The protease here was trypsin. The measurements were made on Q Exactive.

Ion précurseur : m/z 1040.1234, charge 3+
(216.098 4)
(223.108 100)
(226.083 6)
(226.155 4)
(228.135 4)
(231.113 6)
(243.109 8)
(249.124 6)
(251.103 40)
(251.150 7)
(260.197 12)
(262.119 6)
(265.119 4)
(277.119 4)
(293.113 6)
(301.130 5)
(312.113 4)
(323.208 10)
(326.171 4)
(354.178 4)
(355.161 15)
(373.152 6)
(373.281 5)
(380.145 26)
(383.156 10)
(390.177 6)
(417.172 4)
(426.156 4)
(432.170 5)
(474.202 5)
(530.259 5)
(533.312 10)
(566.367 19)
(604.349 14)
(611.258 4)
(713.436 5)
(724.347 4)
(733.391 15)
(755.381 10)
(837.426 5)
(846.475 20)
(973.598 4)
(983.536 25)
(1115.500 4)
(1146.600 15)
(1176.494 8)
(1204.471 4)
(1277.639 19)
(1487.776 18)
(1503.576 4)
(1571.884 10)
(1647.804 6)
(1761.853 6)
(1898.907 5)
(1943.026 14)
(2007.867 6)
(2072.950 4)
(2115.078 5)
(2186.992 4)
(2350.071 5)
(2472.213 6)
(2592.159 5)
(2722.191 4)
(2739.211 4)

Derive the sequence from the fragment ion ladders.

The precursor sits at m/z 1040.1234 with charge 3+, so the neutral mass is 3117.348 Da.

Reading the y ions from the C-terminus, with water plus a proton (19.018) as the start:
y2 260.197: +241.179 = a gap, perhaps K + L/I
y3 373.281: +113.084 = L/I
y4 533.312: +160.031 = C(+57.02)
y5 604.349: +71.037 = A
y6 733.391: +129.042 = E
y7 846.475: +113.084 = L/I
y8 983.536: +137.061 = H
y9 1146.600: +163.064 = Y
y10 1277.639: +131.039 = M
y12 1487.776: +210.137 = a gap, perhaps L/I + P
y13 1647.804: +160.028 = C(+57.02)
y14 1761.853: +114.049 = N
y15 1898.907: +137.054 = H
y 2072.950: +174.043 = a gap of unknown composition
y 2186.992: +114.042 = N
y 2350.071: +163.079 = Y
y 2592.159: +242.088 = a gap, perhaps N + Q
y 2739.211: +147.052 = F
Remainder from the last y ion to MH+: 379.14 = a gap of unknown composition

b series, reading in from the N-terminus, initial value a proton (1.007):
b2 251.103: +250.096 = a gap, perhaps S + Y
b3 380.145: +129.042 = E

Putting the steps together: <gap 250.096>EF<gap 242.088>YN<gap 174.043>HNC(cam)<gap 210.137>MYHLEAC(cam)L<gap 241.179>. This is not a full sequence. L stands for leucine or isoleucine, which have the same mass.

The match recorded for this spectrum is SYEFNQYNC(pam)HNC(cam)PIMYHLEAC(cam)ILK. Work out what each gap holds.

Gap 250.096 -> SY (250.095)
Gap 242.088 -> NQ (242.102)
Gap 174.043 -> C(pam) (174.046)
Gap 210.137 -> PI (210.137)
Gap 241.179 -> LK (241.179)
Whole peptide: calculated 3117.361 Da, measured 3117.348.

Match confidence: 0.90
Peak labels: 223.108 a(2) | 243.109 int. NQ | 249.124 int. EF-CO | 251.103 b(2) | 251.150 int. HL | 260.197 y(2) | 262.119 int. FN | 265.119 int. YE-CO | 277.119 int. EF | 293.113 int. YE | 301.130 int. YH | 312.113 int. C(pam)H | 373.281 y(3) | 380.145 b(3) | 390.177 int. FNQ | 426.156 int. NC(pam)H | 432.170 int. MYH | 474.202 int. LEAC(cam) | 533.312 y(4) | 604.349 y(5) | 733.391 y(6) | 846.475 y(7) | 983.536 y(8) | 1146.600 y(9) | 1277.639 y(10) | 1487.776 y(12) | 1647.804 y(13) | 1761.853 y(14) | 1898.907 y(15) | 2072.950 y(16) | 2186.992 y(17) | 2350.071 y(18) | 2592.159 y(20) | 2722.191 y(21)-NH3 | 2739.211 y(21)